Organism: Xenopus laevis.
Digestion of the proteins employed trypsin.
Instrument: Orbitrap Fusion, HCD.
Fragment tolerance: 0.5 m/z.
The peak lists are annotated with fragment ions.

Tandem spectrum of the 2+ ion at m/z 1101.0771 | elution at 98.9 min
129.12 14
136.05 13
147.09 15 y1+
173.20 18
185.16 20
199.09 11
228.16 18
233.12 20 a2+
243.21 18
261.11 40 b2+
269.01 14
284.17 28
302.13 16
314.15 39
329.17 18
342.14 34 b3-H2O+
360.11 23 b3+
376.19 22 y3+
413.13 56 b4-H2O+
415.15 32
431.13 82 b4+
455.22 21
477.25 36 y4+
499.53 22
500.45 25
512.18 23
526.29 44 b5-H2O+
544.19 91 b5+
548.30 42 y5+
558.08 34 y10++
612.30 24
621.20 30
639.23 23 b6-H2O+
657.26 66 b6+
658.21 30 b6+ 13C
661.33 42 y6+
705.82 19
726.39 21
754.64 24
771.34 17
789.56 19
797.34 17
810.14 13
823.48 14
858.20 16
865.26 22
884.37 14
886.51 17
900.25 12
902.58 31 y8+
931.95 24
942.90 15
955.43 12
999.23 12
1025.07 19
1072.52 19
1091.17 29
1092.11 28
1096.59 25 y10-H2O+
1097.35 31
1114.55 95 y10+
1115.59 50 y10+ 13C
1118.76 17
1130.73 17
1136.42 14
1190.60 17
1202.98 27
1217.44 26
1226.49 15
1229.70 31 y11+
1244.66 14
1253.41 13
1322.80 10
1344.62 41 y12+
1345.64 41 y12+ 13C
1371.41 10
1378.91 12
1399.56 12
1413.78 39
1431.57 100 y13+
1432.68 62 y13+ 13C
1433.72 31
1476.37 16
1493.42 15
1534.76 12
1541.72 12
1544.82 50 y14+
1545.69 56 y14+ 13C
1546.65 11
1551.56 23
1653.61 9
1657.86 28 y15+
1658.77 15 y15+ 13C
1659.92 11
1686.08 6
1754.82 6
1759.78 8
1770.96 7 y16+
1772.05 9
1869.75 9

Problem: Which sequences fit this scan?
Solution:
1. EMVALLLSDDPDLQLATTQK, probability 99%

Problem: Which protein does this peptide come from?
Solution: Importin subunit alpha (kpna6.S, A0A8J1MD28), residues 91 to 110 (other genes whose proteins hold it: 2).